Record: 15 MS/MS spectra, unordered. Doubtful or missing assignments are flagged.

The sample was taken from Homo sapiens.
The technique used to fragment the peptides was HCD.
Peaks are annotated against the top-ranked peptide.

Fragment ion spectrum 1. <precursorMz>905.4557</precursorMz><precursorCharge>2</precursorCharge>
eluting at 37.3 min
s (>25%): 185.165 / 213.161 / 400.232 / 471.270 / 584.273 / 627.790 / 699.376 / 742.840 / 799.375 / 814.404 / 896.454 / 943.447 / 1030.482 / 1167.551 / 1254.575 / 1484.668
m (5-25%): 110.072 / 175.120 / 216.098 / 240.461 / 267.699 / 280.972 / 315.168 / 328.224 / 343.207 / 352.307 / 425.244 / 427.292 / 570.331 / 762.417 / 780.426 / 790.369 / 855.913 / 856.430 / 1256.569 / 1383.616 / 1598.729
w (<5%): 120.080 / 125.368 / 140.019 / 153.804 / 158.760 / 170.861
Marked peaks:
mz,ion
175.120,y1 +R
343.207,y3 +PA
400.232,y4 +G
471.270,y5 +A
570.331,y6 +V
699.376,y7 +E
814.404,y8 +D
943.447,y9 +E
1030.482,y10 +S
1167.551,y11 +H
584.273,y11++
1254.575,y12 +S
627.790,y12++
1383.616,y13 +E
1484.668,y14 +T
742.840,y14++
799.375,y15++ +L
855.913,y16++ +L
213.161,b2 +VL
427.292,b4 +LT
780.426,b7 +ESH
790.369,y15-H2O++
762.417,b7-H2O
185.165,a2
896.454,prec-H2O++
328.224,LLT internal
110.072,Imm-H
Call: VLLTESHSEDEVAGPAR
Assignment confidence: 99%
Also possible: n/a

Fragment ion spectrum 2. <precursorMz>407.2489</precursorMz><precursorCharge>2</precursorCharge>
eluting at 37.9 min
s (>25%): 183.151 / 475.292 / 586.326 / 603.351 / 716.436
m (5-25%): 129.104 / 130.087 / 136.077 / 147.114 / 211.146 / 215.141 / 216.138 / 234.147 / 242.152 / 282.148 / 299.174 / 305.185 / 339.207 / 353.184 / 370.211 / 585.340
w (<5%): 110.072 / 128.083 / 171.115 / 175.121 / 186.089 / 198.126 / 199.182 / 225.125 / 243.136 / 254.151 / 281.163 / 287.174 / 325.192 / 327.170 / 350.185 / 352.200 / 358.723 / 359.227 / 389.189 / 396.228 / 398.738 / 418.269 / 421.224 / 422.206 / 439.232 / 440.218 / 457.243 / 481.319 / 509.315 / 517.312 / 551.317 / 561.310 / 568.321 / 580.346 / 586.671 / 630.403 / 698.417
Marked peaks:
mz,ion
147.114,y1 +K
234.147,y2 +S
305.185,y3 +A
418.269,y4 +L
475.292,y5 +G
603.351,y6 +Q
716.436,y7 +I
358.723,y7++
211.146,b2 +PI
339.207,b3 +Q
396.228,b4 +G
509.315,b5 +L
580.346,b6 +A
129.104,y1-H2O
130.087,y1-NH3
216.138,y2-H2O
287.174,y3-H2O
585.340,y6-H2O
586.326,y6-NH3
183.151,a2
481.319,a5
398.738,prec-NH3++
171.115,GL internal
186.089,QG internal
242.152,IQ internal
299.174,IQG internal
370.211,QGLA internal
Call: PIQGLASK
Assignment confidence: 99%
Also possible: n/a

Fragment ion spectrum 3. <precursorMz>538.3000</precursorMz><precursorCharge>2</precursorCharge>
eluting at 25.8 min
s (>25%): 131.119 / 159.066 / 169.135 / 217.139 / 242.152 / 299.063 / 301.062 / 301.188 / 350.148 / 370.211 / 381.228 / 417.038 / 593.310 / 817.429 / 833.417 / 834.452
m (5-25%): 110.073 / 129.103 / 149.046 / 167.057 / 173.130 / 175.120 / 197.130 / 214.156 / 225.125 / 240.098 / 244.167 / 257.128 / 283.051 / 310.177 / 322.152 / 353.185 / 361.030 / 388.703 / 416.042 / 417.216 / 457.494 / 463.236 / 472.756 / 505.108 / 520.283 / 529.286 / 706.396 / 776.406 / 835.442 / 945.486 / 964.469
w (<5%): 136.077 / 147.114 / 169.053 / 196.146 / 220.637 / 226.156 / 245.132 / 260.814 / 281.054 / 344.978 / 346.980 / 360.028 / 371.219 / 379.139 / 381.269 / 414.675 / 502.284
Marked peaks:
mz,ion
147.114,y1 +K
244.167,y2 +P
381.228,y3 +H
593.310,y5 +PD
706.396,y6 +I
834.452,y7 +Q
242.152,b2 +LQ
370.211,b3 +Q
129.103,y1-H2O
226.156,y2-H2O
817.429,y7-NH3
945.486,y8-NH3
472.756,y8-H2O++
225.125,b2-NH3
353.185,b3-NH3
214.156,a2
350.148,PDH internal
463.236,IPDH internal
110.073,Imm-H
Call: LQQIPDHPK
Assignment confidence: 90%
Also possible: n/a

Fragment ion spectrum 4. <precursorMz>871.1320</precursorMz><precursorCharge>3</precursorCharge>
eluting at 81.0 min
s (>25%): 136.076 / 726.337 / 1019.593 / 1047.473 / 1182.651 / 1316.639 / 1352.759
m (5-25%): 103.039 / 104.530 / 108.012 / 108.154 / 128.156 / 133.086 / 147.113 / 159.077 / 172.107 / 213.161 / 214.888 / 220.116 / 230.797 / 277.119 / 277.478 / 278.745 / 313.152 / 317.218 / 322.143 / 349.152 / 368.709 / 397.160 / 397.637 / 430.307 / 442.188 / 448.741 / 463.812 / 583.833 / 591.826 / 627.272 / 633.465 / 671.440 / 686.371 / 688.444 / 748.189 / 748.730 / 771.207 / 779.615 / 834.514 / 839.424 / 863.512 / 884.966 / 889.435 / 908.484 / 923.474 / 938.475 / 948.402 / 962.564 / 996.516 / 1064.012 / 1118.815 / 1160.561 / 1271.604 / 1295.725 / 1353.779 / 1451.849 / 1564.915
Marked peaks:
mz,ion
147.113,y1 +K
317.218,y3 +GI
430.307,y4 +L
671.440,y6 +QL
834.514,y7 +Y
962.564,y8 +Q
1019.593,y9 +G
1182.651,y10 +Y
591.826,y10++
1295.725,y11 +I
1352.759,y12 +G
1451.849,y13 +V
1564.915,y14 +L
159.077,b2 +SA
322.143,b3 +Y
948.402,b9
1047.473,b10 +V
1160.561,b11 +L
1316.639,b13 +VG
213.161,VL internal
313.152,PSQ internal
349.152,YGQ internal
627.272,PSQEGQ internal
136.076,Imm-Y
Call: SAYPSQEGQVLVGIYGQYQLLGIK
Assignment confidence: 99%
Also possible: n/a

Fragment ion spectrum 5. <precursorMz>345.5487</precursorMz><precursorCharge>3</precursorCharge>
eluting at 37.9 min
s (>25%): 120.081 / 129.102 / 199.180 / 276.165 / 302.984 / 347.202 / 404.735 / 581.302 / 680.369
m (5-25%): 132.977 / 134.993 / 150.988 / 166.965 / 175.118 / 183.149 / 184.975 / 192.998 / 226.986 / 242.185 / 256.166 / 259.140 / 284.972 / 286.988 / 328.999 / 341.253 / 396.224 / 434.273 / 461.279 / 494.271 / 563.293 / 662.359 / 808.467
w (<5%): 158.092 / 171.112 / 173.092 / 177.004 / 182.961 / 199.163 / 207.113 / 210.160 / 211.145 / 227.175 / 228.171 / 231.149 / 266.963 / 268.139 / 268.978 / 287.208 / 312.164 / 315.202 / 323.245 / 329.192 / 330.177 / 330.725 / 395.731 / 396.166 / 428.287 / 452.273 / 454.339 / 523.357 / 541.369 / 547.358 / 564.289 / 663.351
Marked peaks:
mz,ion
175.118,y1 +R
276.165,y2 +T
347.202,y3 +A
494.271,y4 +F
581.302,y5 +S
680.369,y6 +V
808.467,y7 +K
404.735,y7++
461.279,y8++ +I
227.175,b2 +II
454.339,b4 +KV
541.369,b5 +S
158.092,y1-NH3
259.140,y2-NH3
329.192,y3-H2O
330.177,y3-NH3
563.293,y5-H2O
662.359,y6-H2O
663.351,y6-NH3
395.731,y7-H2O++
396.224,y7-NH3++
452.273,y8-H2O++
523.357,b5-H2O
199.180,a2
173.092,AT internal
228.171,KV internal
242.185,IK internal
315.202,KVS internal
341.253,IKV internal
428.287,IKVS internal
120.081,Imm-F
Call: IIKVSFATR
Assignment confidence: 99%
Also possible: n/a

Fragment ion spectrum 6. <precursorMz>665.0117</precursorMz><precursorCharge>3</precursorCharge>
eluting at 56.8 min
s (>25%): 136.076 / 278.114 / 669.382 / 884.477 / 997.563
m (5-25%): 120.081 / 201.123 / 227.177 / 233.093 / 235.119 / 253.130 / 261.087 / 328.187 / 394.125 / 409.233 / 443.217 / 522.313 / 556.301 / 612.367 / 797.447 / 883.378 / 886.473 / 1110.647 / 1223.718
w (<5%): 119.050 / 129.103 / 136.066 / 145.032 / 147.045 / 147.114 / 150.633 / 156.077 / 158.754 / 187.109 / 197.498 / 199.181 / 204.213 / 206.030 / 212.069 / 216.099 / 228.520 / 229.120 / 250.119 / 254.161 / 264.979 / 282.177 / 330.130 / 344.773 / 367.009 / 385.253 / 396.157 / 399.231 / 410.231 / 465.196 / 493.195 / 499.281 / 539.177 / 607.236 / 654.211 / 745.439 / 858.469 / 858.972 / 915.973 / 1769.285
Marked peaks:
mz,ion
156.077,y1 +H
253.130,y2 +P
409.233,y3 +R
522.313,y4 +I
669.382,y5 +F
797.447,y6 +Q
399.231,y6++
884.477,y7 +S
997.563,y8 +L
499.281,y8++
1110.647,y9 +L
1223.718,y10 +L
612.367,y10++
858.469,y14++
278.114,b2 +YN
883.378,b7
235.119,y2-H2O
261.087,b2-NH3
539.177,b4-NH3
654.211,b5-NH3
250.119,a2
199.181,LL-CO internal
201.123,LS internal
216.099,SQ internal
227.177,LL internal
254.161,RP internal
328.187,DVL internal
330.130,DDV internal
394.125,YDD internal
443.217,DDVL internal
493.195,YDDV internal
120.081,Imm-F
136.076,Imm-Y
858.972,y14++ isotope
Call: YNYDDVLLLSQFIRPH
Assignment confidence: 99%
Also possible: n/a

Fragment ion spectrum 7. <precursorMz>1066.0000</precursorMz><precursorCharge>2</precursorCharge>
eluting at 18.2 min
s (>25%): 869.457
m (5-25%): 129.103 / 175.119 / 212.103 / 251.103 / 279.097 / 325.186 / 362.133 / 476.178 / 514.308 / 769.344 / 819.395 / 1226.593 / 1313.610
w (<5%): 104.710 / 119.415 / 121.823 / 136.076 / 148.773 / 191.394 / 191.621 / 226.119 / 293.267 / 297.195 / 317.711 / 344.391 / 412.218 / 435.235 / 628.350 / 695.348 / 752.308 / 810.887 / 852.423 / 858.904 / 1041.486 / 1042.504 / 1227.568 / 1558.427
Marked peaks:
mz,ion
175.119,y1 +R
514.308,y4 +PNK
628.350,y5 +N
869.457,y8 +PGS
1226.593,y12
1313.610,y13 +S
819.395,y16++ +PNL
279.097,b2 +DY
852.423,y8-NH3
810.887,y16-NH3++
362.133,b3-H2O
476.178,b4-H2O
251.103,a2
212.103,NP internal
325.186,PNL internal
412.218,PNLS internal
136.076,Imm-Y
Call: DYTNPNLSGQGDPGSNPNKR
Assignment confidence: 90%
Also possible: n/a

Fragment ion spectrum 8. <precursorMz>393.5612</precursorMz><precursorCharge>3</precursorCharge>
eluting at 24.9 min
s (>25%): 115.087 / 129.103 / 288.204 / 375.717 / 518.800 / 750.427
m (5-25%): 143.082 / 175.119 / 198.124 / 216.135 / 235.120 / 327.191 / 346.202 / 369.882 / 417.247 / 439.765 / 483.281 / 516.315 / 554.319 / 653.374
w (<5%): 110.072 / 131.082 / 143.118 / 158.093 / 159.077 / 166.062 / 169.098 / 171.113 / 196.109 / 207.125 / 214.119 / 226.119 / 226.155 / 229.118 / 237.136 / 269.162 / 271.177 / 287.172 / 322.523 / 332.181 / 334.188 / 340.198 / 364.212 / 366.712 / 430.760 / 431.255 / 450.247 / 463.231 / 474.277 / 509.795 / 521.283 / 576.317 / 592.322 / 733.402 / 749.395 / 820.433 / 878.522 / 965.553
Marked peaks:
mz,ion
175.119,y1 +R
288.204,y2 +I
417.247,y3 +E
516.315,y4 +V
653.374,y5 +H
327.191,y5++
750.427,y6 +P
375.717,y6++
878.522,y7 +K
439.765,y7++
965.553,y8 +S
483.281,y8++
322.523,y8+++
518.800,y9++ +A
346.202,y9+++
554.319,y10++ +A
369.882,y10+++
143.082,b2 +AA
214.119,b3 +A
332.181,b7++
158.093,y1-NH3
271.177,y2-NH3
733.402,y6-NH3
366.712,y6-H2O++
430.760,y7-H2O++
431.255,y7-NH3++
474.277,y8-H2O++
509.795,y9-H2O++
196.109,b3-H2O
115.087,a2
131.082,AS-CO internal
159.077,AS internal
198.124,SK-H2O internal
207.125,PH-CO internal
216.135,SK internal
226.155,KP internal
229.118,VE internal
235.120,PH internal
237.136,HV internal
269.162,ASK-H2O internal
287.172,ASK internal
334.188,PHV internal
450.247,SKPH internal
463.231,PHVE internal
576.317,PHVEI internal
110.072,Imm-H
Call: AAASKPHVEIR
Assignment confidence: 99%
Also possible: n/a

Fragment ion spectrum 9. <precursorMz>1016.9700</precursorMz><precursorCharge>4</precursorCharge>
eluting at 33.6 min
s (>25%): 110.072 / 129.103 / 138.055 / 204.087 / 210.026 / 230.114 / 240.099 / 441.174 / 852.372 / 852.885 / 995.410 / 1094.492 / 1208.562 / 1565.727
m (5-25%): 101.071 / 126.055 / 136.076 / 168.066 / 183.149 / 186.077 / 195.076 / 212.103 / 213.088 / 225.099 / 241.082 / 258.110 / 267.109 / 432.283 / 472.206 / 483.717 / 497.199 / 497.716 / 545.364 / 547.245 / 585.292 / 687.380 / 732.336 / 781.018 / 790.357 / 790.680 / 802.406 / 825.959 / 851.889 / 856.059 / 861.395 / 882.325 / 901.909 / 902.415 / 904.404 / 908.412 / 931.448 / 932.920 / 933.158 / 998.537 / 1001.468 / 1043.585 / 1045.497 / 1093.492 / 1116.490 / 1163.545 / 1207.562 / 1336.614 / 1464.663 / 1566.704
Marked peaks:
mz,ion
687.380,y6
802.406,y7 +D
931.448,y8 +E
1045.497,y9 +N
1208.562,y10 +Y
1336.614,y11 +Q
1464.663,y12 +Q
1565.727,y13 +T
258.110,b2 +QE
1163.545,y20-H2O++
240.099,b2-H2O
241.082,b2-NH3
882.325,b8-NH3
441.174,b8-H2O++
995.410,b9-NH3
497.716,b9-H2O++
1093.492,b10-H2O
1094.492,b10-NH3
547.245,b10-H2O++
1207.562,b11-NH3
851.889,b15-H2O++
852.372,b15-NH3++
901.909,b16-NH3++
1001.468,b18-NH3++
1116.490,b20-NH3++
101.071,a1
230.114,a2
212.103,NP internal
225.099,SH internal
267.109,EH internal
497.199,TEHE internal
110.072,Imm-H
136.076,Imm-Y
902.415,b16-NH3++ isotope
Call: QESSESHNIVITEHEVAQDDHLTQQYNEDRNPIST via the M+1 peak
Assignment confidence: 90%
Also possible: n/a

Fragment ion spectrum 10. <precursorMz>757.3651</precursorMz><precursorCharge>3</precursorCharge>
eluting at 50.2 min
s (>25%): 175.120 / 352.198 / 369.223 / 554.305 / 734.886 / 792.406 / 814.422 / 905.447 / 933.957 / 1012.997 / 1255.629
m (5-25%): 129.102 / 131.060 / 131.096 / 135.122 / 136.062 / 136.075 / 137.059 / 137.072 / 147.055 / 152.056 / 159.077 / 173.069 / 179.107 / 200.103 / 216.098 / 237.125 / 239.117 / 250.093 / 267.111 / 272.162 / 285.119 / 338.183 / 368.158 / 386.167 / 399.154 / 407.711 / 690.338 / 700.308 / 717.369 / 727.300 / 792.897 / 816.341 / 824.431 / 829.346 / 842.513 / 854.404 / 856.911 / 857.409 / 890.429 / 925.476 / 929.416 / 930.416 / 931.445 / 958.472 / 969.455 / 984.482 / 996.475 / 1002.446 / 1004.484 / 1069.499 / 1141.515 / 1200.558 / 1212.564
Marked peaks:
mz,ion
175.120,y1 +R
369.223,y3 +PP
554.305,y5 +GQ
717.369,y6 +Y
814.422,y7 +P
407.711,y7++
958.472,y9 +GS
1255.629,y12 +PSL
734.886,y14++ +GR
792.406,y15++ +D
856.911,y16++ +E
905.447,y17++ +P
933.957,y18++ +G
984.482,y19++ +T
1012.997,y20++ +G
352.198,y3-NH3
1004.484,y20-NH3++
285.119,b4-H2O
386.167,b5-H2O
159.077,GT internal
216.098,GTG internal
399.154,GPED internal
136.075,Imm-Y
Call: SGTGTGPEDGRPSLGSPYGQPPR
Assignment confidence: 99%
Also possible: n/a

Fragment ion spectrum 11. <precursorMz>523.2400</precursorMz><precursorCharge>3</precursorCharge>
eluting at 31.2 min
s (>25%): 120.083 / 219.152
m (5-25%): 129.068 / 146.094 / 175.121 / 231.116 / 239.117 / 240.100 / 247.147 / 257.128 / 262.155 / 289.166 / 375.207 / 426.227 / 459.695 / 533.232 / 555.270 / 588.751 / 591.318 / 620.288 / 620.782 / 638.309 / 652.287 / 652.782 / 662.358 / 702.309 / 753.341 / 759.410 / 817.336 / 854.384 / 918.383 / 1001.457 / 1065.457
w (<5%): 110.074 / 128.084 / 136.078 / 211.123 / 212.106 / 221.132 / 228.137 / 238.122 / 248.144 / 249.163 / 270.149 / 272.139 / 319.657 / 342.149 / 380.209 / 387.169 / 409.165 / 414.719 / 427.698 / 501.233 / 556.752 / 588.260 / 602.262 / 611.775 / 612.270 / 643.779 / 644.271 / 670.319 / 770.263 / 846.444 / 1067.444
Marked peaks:
mz,ion
175.121,y1 +R
289.166,y2 +N
426.227,y3 +H
555.270,y4 +E
702.309,y5 +M[Oxidation]
817.336,y6 +D
918.383,y7 +T
459.695,y7++
1065.457,y8 +F
533.232,y8++
247.147,b2 +FV
375.207,b3 +Q
272.139,y2-NH3
638.309,y5-CH4SO
753.341,y6-CH4SO
854.384,y7-CH4SO
427.698,y7-CH4SO++
1001.457,y8-CH4SO
501.233,y8-CH4SO++
588.260,y9-H2O++
588.751,y9-NH3++
652.287,y10-H2O++
652.782,y10-NH3++
219.152,a2
228.137,VQ internal
257.128,QQ internal
110.074,Imm-H
120.083,Imm-F
Call: FVQQFTDM[Oxidation]EHNR
Assignment confidence: 99%
Also possible: n/a

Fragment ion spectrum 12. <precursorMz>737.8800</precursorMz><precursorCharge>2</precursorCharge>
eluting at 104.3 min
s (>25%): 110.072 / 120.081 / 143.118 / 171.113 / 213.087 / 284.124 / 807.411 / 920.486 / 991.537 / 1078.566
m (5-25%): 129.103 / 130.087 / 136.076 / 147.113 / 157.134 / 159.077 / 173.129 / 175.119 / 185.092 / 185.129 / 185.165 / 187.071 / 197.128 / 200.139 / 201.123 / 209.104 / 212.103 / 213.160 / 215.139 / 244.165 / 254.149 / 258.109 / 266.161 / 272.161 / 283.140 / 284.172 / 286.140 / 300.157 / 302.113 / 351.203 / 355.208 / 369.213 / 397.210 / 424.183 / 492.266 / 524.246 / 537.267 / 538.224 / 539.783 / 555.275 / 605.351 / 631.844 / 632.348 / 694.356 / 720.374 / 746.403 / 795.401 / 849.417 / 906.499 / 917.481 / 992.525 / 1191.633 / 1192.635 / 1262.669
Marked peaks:
mz,ion
147.113,y1 +K
284.172,y2 +H
355.208,y3 +A
492.266,y4 +H
605.351,y5 +L
720.374,y6 +D
807.411,y7 +S
920.486,y8 +L
991.537,y9 +A
1078.566,y10 +S
539.783,y10++
1191.633,y11 +L
1262.669,y12 +A
631.844,y12++
213.087,b2 +PN[Deamidated]
284.124,b3 +A
397.210,b4 +L
555.275,b6 +SA
129.103,y1-H2O
130.087,y1-NH3
266.161,y2-H2O
537.267,b6-H2O
185.092,a2
369.213,a4
157.134,AL-CO internal
159.077,SA internal
173.129,LS-CO internal
185.129,AL internal
187.071,N[Deamidated]A internal
201.123,LS internal
209.104,HA internal
254.149,ALS-H2O internal
272.161,ALS internal
300.157,N[Deamidated]AL internal
110.072,Imm-H
632.348,y12++ isotope
1192.635,y11 isotope
Call: PN[Deamidated]ALSALSDLHAHK
Assignment confidence: 90%
Also possible: n/a

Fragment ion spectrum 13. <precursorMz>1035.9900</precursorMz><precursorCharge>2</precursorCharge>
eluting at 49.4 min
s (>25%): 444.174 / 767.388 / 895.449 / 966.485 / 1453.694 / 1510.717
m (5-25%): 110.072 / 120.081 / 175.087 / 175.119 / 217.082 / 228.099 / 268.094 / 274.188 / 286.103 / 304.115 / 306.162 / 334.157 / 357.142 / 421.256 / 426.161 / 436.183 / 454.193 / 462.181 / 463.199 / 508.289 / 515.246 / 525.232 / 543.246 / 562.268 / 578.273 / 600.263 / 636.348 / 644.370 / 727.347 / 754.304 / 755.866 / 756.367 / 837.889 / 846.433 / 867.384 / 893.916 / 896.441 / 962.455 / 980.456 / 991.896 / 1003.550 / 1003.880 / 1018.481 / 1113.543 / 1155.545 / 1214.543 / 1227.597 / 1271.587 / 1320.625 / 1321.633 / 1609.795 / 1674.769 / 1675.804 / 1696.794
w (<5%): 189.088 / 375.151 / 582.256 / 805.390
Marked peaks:
mz,ion
175.119,y1 +R
274.188,y2 +V
421.256,y3 +F
508.289,y4 +S
636.348,y5 +Q
767.388,y6 +M
895.449,y7 +Q
966.485,y8 +A
1113.543,y9 +F
1227.597,y10 +N
1453.694,y12 +PE
727.347,y12++
1510.717,y13 +G
755.866,y13++
1609.795,y14 +V
805.390,y14++
217.082,b2 +DT
304.115,b3 +S
375.151,b4 +A
462.181,b5 +S
286.103,b3-H2O
357.142,b4-H2O
444.174,b5-H2O
543.246,b6-H2O
600.263,b7-H2O
189.088,a2
120.081,Imm-F
756.367,y13++ isotope
Call: DTSASVGPENFAQMQSFVR
Assignment confidence: 99%
Also possible: n/a

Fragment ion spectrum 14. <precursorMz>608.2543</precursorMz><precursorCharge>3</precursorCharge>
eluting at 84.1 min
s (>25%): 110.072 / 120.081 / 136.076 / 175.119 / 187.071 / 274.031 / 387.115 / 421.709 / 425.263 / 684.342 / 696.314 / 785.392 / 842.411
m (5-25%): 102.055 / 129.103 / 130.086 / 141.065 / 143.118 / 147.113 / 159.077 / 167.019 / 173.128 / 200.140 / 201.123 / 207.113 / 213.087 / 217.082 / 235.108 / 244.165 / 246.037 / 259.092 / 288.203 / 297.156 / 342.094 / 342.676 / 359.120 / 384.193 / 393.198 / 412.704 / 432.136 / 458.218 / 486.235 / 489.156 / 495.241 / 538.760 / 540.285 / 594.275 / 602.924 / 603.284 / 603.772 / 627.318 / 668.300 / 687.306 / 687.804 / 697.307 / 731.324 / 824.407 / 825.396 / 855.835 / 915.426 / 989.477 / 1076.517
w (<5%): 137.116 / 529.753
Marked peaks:
mz,ion
175.119,y1 +R
288.203,y2 +L
425.263,y3 +H
540.285,y4 +D
627.318,y5 +S
684.342,y6 +G
342.676,y6++
785.392,y7 +T
393.198,y7++
842.411,y8 +G
421.709,y8++
989.477,y9 +F
495.241,y9++
1076.517,y10 +S
538.760,y10++
603.284,y11++ +E
696.314,y13++ +GE
384.193,y7-H2O++
824.407,y8-H2O
825.396,y8-NH3
412.704,y8-H2O++
486.235,y9-H2O++
529.753,y10-H2O++
594.275,y11-H2O++
687.306,y13-H2O++
687.804,y13-NH3++
141.065,GT-H2O internal
159.077,GT internal
187.071,GE internal
207.113,SF-CO internal
217.082,ES internal
235.108,SF internal
259.092,EE internal
102.055,Imm-E
110.072,Imm-H
120.081,Imm-F
Call: [Carbamyl]-N[Deamidated]LC[Carbamidomethyl]GEESFGTGSDHLR
Assignment confidence: 80%
Also possible: [Carbamyl]-NLC[Carbamidomethyl]GEESFGTGSDHLR via the M+1 peak - 5%
The extra dalton could be deamidation or an isotope peak.

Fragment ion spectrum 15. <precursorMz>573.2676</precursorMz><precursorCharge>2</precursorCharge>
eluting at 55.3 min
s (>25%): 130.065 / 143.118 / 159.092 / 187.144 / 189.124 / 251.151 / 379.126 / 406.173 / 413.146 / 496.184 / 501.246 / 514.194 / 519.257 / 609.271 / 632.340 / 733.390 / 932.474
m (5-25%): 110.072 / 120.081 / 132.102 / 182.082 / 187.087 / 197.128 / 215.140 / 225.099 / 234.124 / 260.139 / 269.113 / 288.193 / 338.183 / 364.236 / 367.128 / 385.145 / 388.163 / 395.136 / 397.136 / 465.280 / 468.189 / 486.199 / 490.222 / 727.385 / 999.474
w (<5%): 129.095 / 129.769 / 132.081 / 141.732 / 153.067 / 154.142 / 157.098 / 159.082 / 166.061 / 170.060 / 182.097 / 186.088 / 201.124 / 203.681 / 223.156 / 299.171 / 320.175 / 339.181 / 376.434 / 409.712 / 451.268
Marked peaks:
mz,ion
182.082,y1 +Y
269.113,y2 +S
406.173,y3 +H
519.257,y4 +L
632.340,y5 +I
733.390,y6 +T
413.146,b3 +[Gln->pyro-Glu]-QDW
514.194,b4 +T
388.163,y3-H2O
501.246,y4-H2O
395.136,b3-H2O
496.184,b4-H2O
609.271,b5-H2O
486.199,a4
187.144,TI-CO internal
197.128,TI-H2O internal
215.140,TI internal
223.156,LH-CO internal
225.099,HS internal
251.151,LH internal
320.175,LHS-H2O internal
338.183,LHS internal
364.236,ILH internal
451.268,ILHS internal
465.280,TILH internal
110.072,Imm-H
159.092,Imm-W
Call: [Gln->pyro-Glu]-QDWTILHSY
Assignment confidence: 99%
Also possible: n/a